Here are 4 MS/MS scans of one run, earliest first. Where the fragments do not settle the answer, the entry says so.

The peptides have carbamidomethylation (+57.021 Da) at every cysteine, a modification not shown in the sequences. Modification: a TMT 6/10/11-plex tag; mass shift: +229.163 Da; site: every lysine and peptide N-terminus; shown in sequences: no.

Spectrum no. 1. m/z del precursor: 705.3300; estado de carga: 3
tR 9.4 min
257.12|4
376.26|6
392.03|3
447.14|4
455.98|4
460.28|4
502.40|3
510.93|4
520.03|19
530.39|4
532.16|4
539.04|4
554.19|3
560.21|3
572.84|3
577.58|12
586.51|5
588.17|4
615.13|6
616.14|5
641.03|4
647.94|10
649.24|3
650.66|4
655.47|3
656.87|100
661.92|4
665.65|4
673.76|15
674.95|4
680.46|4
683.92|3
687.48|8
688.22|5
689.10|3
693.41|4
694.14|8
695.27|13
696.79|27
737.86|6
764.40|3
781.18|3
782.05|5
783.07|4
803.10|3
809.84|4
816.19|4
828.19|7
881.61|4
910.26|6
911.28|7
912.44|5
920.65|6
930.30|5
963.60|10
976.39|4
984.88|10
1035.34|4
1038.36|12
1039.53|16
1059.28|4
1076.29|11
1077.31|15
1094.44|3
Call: QSSYSQQPYNNQGQQQ (0.90)
Identified fragments: 532.16 (b(3)+), 588.17 (y(5)+), 695.27 (b(4)+), 816.19 (y(7)+), 910.26 (b(6)+), 984.88 (b(15)++), 1038.36 (b(7)+), 1076.29 (y(9)+)

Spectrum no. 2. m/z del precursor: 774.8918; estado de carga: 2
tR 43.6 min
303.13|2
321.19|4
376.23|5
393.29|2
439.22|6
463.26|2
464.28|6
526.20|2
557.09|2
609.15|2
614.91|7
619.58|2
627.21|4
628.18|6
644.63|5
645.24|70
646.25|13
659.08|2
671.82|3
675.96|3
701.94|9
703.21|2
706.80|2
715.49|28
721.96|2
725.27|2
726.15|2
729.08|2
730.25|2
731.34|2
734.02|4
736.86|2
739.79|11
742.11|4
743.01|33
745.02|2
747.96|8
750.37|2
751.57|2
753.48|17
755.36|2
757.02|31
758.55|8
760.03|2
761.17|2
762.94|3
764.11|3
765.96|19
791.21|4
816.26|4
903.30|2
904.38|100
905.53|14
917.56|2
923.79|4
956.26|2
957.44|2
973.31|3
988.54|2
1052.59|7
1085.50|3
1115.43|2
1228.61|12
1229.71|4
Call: YAPDDIPNINST (0.99)
Identified fragments: 321.19 (y(3)+), 464.28 (b(2)+), 627.21 (y(6)-H2O+), 628.18 (y(6)-NH3+), 645.24 (y(6)+), 646.25 (y(6)+ iso1), 758.55 (y(7)+), 765.96 (p-H2O++), 791.21 (b(5)+), 904.38 (b(6)+), 905.53 (b(6)+ iso1), 1085.50 (y(10)+), 1115.43 (b(8)+), 1228.61 (b(9)+), 1229.71 (b(9)+ iso1)

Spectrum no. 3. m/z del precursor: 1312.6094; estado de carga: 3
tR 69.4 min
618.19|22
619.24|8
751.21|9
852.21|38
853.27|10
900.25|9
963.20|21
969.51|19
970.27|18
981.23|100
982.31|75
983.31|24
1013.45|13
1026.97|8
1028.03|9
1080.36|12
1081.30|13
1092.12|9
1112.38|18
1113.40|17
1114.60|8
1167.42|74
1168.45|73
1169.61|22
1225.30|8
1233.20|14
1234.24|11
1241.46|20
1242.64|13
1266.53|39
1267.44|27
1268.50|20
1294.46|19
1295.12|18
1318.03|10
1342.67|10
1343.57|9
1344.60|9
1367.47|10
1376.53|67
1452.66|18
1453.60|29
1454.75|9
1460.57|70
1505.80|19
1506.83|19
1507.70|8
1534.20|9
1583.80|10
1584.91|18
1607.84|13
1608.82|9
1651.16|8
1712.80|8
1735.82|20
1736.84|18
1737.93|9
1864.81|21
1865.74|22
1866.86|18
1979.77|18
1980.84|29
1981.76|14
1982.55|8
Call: MQEPGQIVETYTEEDPEGAM[Oxidation]SVVSVETSDDGTTR at M+3 (0.85)
Identified fragments: 618.19 (b(3)+), 619.24 (b(3)+ iso1), 751.21 (y(7)+), 852.21 (y(8)+), 853.27 (y(8)+ iso1), 900.25 (b(6)+), 981.23 (y(9)+), 982.31 (y(9)+ iso1), 1013.45 (b(7)+), 1080.36 (y(10)+), 1112.38 (b(8)+), 1167.42 (y(11)+), 1241.46 (b(9)+), 1242.64 (b(9)+ iso1), 1266.53 (y(12)+), 1267.44 (y(12)+ iso1), 1342.67 (b(10)+), 1343.57 (b(10)+ iso1), 1452.66 (y(14)+), 1460.57 (y(27)++), 1505.80 (b(11)+), 1506.83 (b(11)+ iso1), 1735.82 (b(13)+), 1736.84 (b(13)+ iso1), 1864.81 (b(14)+), 1865.74 (b(14)+ iso1), 1979.77 (b(15)+)

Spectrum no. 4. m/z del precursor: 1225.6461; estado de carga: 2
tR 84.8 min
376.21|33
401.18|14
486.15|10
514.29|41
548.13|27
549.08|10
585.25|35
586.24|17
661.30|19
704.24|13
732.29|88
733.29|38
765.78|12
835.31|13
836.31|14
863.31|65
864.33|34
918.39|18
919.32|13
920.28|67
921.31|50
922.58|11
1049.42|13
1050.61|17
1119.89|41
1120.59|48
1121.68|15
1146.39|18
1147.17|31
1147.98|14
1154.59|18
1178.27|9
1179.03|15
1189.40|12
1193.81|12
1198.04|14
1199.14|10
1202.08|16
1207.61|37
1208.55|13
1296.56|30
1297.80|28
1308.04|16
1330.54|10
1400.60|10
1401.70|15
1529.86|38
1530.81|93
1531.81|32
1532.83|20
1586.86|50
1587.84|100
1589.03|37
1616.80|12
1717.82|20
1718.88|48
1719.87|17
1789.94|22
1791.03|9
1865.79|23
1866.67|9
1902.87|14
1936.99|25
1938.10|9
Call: N[Deamidated]GIAFMGPPSQAMWALGDK (0.65) or NGIAFMGPPSQ[Deamidated]AMWALGDK (0.15) or NGIAFMGPPSQAMWALGDK at M+1 (0.10)
The 1 Da shift has two readings: isotope or deamidation.
Identified fragments (first sequence): 376.21 (y(1)+), 548.13 (y(3)+), 549.08 (y(3)+ iso1), 661.30 (y(4)+), 732.29 (y(5)+), 765.78 (y(12)++), 836.31 (a(6)+), 918.39 (y(6)+), 919.32 (y(6)+ iso1), 1049.42 (y(7)+), 1120.59 (y(8)+), 1121.68 (y(8)+ iso1), 1330.54 (b(11)+), 1401.70 (b(12)+), 1529.86 (y(12)+), 1586.86 (y(13)+), 1717.82 (y(14)+), 1718.88 (b(14)+), 1719.87 (b(14)+ iso1), 1789.94 (b(15)+), 1791.03 (b(15)+ iso1), 1902.87 (b(16)+)

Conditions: This one is from Homo sapiens. Sample details: material: cells (streptavidin-enriched proximity-labeled proteins); genotype: doxycycline-inducible AT1R-APEX overexpression; extract: biotin-streptavidin enrichment; method: TMT multiplexed labeling, Orbitrap. The protease used was trypsin. Which fragmentation method? CID. Fragment tolerance: 0.5 m/z.